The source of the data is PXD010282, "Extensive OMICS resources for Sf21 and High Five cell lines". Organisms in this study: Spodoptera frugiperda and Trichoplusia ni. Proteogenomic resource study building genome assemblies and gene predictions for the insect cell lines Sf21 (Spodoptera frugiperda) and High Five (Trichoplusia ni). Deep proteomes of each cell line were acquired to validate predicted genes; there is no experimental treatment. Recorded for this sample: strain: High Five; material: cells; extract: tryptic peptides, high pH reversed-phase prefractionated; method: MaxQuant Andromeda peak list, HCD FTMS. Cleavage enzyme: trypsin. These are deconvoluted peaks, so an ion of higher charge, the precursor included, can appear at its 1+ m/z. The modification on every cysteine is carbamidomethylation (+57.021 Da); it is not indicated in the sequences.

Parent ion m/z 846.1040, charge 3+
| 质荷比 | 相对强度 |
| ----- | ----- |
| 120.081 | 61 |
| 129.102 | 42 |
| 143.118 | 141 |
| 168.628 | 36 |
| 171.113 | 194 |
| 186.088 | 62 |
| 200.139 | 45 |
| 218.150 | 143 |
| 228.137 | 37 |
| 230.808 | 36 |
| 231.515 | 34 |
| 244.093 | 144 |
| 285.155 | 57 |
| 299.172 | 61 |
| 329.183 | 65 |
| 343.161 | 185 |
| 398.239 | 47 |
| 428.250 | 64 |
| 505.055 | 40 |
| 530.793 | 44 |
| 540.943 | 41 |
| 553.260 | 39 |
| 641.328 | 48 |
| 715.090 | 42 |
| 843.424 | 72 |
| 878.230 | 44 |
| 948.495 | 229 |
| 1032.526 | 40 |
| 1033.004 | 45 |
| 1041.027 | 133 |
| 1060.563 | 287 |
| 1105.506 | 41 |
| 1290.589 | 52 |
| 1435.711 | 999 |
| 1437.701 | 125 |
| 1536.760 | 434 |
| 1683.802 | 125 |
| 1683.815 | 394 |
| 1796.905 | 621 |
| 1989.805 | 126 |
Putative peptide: VAGDLGQVLFTPYDIRDEESIAK, 90%; or VAGDLGQVLFTPYDLRDEESIAK, 5%
Mass alone cannot separate the I and L versions.
Modified residues: none | Calculated mass: 2535.2857 Da | Error: +1.8 ppm | Cleavages seen: 11 of 22 | Precursor neutral mass: 2535.290 Da | Residues the ladder does not order: V1-A2, G6-Q7, P12-D14, I15-I21, A22-K23
Peak identities for the first candidate:
120.081,imm. F
129.102,y(1)-H2O
143.118,a(2)
171.113,b(2)
186.088,int(GQ)
200.139,a(3)
218.150,y(2)
228.137,b(3)
244.093,int(AGD)
285.155,int(GQV)
299.172,int(LGQ)
343.161,b(4)
398.239,int(LGQV)
530.793,y(9)^2
641.328,b(7)
948.495,y(16)^2
1032.526,y(18)-NH3^2
1041.027,y(18)^2
1060.563,y(9)
1435.711,y(12)
1536.760,y(13)
1683.815,y(14)
1796.905,y(15)